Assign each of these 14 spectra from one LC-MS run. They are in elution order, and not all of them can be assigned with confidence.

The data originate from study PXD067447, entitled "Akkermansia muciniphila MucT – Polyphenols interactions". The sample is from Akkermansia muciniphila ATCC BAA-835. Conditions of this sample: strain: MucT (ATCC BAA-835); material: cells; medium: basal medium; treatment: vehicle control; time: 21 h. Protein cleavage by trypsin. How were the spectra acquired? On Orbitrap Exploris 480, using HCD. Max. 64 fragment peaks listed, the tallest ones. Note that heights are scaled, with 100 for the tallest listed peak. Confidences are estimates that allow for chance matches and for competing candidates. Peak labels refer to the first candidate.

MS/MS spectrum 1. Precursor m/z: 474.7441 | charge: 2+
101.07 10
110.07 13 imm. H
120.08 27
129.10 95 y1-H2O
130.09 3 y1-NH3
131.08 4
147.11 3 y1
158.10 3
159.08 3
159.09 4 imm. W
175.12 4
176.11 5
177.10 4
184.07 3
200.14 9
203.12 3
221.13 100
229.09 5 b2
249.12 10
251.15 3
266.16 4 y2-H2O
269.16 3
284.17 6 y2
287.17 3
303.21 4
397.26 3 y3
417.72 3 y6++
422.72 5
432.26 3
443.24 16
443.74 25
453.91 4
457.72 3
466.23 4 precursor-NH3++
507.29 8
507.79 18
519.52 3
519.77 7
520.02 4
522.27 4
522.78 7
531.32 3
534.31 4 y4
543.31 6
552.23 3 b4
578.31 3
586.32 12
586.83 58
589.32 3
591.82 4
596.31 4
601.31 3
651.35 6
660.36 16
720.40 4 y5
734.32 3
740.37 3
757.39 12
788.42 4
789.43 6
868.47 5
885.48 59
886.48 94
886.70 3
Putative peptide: NNWHIHK [good]
Modified residues: none | Formula: C43H61N15O10 | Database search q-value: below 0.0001 | Species: Akkermansia muciniphila | Precursor neutral mass: 947.474 Da
Probable co-eluting peptide: TFSAKPQEVERK, charge 3, m/z 473.92; its peaks: 249.12 is b2; 303.21 is y2; 432.26 is y3; 531.32 is y4; 788.42 is y6; 885.48 is y7

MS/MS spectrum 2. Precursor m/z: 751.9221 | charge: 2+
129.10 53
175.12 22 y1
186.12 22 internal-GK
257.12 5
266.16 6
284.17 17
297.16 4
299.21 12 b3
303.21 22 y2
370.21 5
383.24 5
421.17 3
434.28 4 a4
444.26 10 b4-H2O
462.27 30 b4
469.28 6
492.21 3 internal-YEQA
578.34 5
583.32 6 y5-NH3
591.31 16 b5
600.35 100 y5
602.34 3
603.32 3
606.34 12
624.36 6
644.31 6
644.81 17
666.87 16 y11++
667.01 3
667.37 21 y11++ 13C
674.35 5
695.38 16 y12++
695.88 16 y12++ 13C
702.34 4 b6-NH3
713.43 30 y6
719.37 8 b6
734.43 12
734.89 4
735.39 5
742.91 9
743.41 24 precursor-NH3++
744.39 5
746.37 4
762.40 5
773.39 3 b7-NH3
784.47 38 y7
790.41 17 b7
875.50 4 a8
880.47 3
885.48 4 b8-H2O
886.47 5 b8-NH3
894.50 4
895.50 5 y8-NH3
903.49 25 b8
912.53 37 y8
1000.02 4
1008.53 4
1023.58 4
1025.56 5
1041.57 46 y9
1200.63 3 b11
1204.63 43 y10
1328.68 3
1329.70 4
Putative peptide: LGKYEQAIPAEKR [firm]
Modified residues: none | Formula: C67H111N19O20 | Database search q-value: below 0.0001 | Species: Akkermansia muciniphila | Precursor neutral mass: 1501.830 Da

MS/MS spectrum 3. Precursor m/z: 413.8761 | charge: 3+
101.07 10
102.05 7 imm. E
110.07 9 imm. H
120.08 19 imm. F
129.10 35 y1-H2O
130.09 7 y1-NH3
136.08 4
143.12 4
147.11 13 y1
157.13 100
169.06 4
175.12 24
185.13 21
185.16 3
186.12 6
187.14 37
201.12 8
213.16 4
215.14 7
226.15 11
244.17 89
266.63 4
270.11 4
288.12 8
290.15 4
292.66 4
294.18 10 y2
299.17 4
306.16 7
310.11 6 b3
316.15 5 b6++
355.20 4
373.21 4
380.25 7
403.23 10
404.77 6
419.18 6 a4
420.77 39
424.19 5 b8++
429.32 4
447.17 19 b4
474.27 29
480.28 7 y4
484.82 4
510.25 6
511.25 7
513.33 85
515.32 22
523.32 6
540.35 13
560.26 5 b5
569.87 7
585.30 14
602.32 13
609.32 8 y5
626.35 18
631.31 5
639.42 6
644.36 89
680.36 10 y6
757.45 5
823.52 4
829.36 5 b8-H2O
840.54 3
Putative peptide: DGHHIAESVFK [good]
Modified residues: none | Formula: C55H82N16O17 | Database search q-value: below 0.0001 | Species: Akkermansia muciniphila | Precursor neutral mass: 1238.606 Da

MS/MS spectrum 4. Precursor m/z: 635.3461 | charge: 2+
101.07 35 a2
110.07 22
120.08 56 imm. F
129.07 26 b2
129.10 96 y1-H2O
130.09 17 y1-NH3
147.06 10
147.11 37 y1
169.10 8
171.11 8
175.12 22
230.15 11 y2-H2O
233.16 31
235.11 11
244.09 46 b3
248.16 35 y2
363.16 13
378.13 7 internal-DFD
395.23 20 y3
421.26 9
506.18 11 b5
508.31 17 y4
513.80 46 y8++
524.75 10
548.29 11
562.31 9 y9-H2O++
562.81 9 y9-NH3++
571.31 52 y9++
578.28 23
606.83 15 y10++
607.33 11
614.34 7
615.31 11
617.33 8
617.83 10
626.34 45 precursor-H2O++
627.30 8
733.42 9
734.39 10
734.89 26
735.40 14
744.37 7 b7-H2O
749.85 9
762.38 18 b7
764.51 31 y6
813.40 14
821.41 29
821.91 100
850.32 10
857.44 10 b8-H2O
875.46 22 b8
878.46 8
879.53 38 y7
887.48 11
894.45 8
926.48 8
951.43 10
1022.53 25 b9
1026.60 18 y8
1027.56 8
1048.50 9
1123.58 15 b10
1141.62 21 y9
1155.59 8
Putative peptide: GADFDKKLFTK [firm]
Modified residues: none | Formula: C59H92N14O17 | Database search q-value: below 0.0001 | Species: Akkermansia muciniphila | Precursor neutral mass: 1268.678 Da

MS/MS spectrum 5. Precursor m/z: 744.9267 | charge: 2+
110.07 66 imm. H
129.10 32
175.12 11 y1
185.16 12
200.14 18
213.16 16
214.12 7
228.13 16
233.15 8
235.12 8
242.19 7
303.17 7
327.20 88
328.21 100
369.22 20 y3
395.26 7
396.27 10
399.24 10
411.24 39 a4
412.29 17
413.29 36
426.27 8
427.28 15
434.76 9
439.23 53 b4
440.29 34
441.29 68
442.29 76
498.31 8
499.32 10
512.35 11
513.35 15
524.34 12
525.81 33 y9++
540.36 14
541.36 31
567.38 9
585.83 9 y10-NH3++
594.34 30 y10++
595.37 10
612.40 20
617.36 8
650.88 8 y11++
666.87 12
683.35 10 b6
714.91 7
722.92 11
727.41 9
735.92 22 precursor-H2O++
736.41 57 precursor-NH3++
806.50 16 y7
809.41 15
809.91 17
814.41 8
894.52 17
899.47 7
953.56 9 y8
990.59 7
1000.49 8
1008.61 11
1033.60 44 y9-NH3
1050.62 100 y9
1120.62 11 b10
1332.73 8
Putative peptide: STLHPFPALRPPR [firm]
Modified residues: none | Formula: C69H109N21O16 | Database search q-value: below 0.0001 | Species: Akkermansia muciniphila | Precursor neutral mass: 1487.839 Da

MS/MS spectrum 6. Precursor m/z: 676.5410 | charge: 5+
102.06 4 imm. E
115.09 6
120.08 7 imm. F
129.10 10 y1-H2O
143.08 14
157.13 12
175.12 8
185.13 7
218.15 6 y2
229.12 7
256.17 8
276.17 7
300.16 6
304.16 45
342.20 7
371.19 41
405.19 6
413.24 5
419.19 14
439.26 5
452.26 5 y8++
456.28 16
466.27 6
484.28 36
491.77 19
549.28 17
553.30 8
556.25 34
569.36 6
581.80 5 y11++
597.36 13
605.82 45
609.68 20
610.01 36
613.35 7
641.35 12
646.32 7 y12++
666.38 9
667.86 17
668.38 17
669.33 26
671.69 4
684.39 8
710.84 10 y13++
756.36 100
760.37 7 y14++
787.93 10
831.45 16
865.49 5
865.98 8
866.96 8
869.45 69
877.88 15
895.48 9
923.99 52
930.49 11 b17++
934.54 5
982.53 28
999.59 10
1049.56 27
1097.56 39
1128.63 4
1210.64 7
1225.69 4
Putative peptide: KVNLTITAGPERDTSFEVEEGSDFRIPGDAK [tentative]
Precursor neutral mass: 3377.669 Da

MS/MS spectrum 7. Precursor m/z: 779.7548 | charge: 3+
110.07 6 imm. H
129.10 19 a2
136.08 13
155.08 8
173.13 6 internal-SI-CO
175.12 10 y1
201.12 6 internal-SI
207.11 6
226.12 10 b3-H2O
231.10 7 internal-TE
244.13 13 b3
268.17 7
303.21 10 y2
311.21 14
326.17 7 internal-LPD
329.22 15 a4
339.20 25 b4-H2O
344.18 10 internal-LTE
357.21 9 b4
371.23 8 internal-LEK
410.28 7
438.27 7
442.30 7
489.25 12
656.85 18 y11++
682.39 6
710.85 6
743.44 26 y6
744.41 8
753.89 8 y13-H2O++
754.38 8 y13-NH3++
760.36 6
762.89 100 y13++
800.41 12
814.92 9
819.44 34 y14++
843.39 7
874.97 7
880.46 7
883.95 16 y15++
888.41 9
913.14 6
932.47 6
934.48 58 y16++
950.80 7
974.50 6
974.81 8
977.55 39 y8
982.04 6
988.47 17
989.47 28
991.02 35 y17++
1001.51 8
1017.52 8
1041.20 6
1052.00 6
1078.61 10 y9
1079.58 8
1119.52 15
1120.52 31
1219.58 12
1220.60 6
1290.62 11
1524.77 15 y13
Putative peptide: VGSILTELPDSFTPHPTLEKR [firm]
Modified residues: none | Formula: C105H169N27O33 | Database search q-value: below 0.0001 | Species: Akkermansia muciniphila | Precursor neutral mass: 2336.243 Da
Probable co-eluting peptide: GPIAVMGMGPMGPVSR, charge 2, m/z 778.89; its peaks: 155.08 is b2; 268.17 is b3; 438.27 is b5; 800.41 is y8; 988.47 is y10

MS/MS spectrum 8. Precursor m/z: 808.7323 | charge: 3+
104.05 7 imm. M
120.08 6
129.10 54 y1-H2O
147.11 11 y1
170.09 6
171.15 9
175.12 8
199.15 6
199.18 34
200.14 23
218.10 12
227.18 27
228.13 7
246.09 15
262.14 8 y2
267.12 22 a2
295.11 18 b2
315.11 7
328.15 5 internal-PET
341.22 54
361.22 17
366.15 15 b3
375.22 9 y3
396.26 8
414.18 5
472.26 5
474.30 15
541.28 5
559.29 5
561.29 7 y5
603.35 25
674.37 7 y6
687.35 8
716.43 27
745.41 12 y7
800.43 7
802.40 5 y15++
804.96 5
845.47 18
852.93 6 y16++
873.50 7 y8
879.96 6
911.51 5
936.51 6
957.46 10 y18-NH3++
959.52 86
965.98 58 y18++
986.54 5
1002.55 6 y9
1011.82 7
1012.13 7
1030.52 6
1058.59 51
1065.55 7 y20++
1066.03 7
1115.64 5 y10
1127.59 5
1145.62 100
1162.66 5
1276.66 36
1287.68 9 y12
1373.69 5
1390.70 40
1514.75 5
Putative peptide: MYAKPETMNAGDLEKALADLDK [firm]
Modified residues: none | Formula: C104H170N26O36S2 | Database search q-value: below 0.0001 | Species: Akkermansia muciniphila | Precursor neutral mass: 2423.175 Da
Probable co-eluting peptide: LLNMSVNEIELSVR, charge 2, m/z 808.94; its peaks: 175.12 is y1; 227.18 is b2; 341.22 is b3; 361.22 is y3; 472.26 is b4; 474.30 is y4; 559.29 is b5; 603.35 is y5; 716.43 is y6; 845.47 is y7; 959.52 is y8; 1058.59 is y9; 1145.62 is y10; 1276.66 is y11; 1390.70 is y12

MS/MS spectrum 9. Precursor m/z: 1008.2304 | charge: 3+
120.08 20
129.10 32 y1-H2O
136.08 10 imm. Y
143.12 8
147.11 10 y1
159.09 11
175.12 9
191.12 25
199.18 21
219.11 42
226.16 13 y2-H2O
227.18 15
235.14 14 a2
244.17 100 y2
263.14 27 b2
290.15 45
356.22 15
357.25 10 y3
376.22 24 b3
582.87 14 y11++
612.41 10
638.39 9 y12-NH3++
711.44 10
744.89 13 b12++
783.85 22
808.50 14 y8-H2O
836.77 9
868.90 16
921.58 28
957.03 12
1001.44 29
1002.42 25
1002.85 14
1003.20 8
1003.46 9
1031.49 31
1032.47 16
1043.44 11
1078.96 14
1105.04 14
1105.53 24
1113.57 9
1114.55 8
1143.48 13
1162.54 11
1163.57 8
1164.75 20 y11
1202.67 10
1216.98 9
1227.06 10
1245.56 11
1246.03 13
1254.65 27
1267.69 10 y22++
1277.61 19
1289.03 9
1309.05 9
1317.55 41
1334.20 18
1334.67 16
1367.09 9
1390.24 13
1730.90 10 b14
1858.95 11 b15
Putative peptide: VYLLMQQNRVNELEQPLKEGVALLPK [good]
Modified residues: none | Formula: C136H228N36O39S | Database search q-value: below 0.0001 | Species: Akkermansia muciniphila | Precursor neutral mass: 3021.669 Da

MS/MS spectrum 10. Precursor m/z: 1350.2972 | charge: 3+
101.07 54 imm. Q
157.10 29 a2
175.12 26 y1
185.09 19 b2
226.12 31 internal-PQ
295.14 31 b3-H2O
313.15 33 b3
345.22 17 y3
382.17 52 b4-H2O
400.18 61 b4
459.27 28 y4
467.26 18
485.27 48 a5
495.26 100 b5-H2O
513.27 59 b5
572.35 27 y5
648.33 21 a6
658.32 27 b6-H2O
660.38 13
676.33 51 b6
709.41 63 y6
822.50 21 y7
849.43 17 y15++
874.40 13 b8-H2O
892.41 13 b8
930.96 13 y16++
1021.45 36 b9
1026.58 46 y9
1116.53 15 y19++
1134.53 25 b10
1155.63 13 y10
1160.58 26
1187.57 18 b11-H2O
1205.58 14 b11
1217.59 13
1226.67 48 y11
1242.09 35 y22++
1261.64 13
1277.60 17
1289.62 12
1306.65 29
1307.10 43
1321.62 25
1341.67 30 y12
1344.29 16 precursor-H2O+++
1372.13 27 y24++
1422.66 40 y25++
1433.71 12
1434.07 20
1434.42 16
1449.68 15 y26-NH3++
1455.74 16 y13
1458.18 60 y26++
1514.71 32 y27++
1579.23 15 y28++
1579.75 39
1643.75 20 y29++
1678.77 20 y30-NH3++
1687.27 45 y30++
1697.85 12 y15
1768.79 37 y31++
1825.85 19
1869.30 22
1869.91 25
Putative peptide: SPQSLYSEEIATMEGGHEELYNQNDAEGFIHLNGLR [firm]
Modified residues: none | Formula: C174H262N48O62S | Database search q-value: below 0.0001 | Species: Akkermansia muciniphila | Precursor neutral mass: 4047.870 Da

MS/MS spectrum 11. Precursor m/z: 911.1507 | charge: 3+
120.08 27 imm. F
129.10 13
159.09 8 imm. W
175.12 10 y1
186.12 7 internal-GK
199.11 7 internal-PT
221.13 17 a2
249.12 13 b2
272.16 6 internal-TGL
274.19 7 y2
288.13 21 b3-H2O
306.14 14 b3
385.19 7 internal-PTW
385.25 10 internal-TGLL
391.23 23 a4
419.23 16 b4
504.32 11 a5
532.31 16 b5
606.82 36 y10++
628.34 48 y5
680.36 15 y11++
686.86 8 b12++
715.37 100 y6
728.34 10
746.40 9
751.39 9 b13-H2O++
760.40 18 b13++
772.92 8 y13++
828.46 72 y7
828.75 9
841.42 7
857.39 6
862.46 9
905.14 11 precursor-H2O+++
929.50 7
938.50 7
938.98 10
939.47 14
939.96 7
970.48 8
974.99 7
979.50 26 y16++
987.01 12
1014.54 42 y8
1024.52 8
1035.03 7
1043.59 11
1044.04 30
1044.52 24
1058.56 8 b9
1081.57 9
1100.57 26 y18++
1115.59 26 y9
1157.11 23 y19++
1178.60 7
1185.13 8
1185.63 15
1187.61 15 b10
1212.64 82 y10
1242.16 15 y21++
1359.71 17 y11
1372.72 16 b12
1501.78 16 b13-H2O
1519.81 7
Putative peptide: FTGLLIEHFEGKFPTWLSPEQVR [firm]
Modified residues: none | Formula: C130H191N31O34 | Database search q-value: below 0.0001 | Species: Akkermansia muciniphila | Precursor neutral mass: 2730.430 Da

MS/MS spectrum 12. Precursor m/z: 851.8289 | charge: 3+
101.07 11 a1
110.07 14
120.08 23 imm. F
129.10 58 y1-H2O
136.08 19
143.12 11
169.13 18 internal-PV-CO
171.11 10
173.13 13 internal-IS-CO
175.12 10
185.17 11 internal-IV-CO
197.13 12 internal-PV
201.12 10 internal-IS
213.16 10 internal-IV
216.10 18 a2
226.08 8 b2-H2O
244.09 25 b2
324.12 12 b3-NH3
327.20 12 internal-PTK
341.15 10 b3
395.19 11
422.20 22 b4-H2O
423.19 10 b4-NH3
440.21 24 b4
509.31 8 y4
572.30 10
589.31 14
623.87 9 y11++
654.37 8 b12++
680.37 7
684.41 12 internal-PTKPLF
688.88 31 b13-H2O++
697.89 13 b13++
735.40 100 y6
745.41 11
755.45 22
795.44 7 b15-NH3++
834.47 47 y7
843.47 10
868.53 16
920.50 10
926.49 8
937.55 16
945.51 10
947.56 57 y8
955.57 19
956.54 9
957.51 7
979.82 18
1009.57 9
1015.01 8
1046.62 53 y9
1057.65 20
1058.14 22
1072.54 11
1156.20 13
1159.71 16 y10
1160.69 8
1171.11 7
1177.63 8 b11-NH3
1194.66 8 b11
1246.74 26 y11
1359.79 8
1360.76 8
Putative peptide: QDPVPTKPLFAISIVLVPEFSKK [firm]
Modified residues: none | Formula: C122H197N27O32 | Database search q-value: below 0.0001 | Species: Akkermansia muciniphila | Precursor neutral mass: 2552.465 Da

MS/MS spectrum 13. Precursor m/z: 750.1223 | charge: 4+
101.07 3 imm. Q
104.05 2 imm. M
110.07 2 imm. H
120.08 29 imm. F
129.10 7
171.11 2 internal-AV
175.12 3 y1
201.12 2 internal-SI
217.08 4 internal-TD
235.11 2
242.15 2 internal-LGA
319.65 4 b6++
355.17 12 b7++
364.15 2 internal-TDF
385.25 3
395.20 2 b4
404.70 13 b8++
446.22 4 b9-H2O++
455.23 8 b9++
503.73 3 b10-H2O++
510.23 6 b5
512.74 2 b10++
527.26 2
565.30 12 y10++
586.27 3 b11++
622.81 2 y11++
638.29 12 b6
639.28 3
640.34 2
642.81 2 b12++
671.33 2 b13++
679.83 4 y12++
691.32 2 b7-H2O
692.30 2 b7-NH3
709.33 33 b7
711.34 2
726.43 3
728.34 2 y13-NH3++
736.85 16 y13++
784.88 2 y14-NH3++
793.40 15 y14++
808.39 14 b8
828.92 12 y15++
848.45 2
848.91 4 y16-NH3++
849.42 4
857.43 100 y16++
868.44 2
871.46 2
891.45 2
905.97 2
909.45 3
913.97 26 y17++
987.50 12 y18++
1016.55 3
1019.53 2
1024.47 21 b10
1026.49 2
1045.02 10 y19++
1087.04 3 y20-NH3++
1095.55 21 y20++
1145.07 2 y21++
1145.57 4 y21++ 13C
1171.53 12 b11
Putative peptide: HGSIDQAVTDFLGALNNDMLNNPSAARR [firm]
Modified residues: none | Formula: C125H201N41O43S | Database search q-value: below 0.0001 | Species: Akkermansia muciniphila | Precursor neutral mass: 2996.460 Da

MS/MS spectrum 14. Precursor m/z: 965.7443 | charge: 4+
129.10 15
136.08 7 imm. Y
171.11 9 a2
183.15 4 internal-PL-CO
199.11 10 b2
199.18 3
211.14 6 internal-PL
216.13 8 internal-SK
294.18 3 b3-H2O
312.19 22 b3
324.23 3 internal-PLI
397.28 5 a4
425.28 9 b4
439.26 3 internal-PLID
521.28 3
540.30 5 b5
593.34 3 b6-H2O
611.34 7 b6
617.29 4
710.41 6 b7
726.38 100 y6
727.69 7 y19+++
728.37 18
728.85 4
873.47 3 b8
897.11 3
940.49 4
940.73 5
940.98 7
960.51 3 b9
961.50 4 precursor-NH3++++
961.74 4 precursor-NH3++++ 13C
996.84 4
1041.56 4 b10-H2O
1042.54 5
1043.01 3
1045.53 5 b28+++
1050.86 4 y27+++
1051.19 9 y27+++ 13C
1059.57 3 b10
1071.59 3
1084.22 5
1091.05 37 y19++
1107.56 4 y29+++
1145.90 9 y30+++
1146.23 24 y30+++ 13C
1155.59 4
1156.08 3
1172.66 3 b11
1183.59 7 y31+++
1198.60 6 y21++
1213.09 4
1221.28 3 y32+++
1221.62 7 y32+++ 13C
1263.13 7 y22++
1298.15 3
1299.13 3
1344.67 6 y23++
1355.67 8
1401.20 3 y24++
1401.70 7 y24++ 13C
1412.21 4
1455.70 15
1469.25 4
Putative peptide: TPLIDAVYSVLYESKPPMEALAELMTRDPRPELD [good]
Modified residues: none | Formula: C172H275N41O55S2 | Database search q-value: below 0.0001 | Species: Akkermansia muciniphila | Precursor neutral mass: 3858.948 Da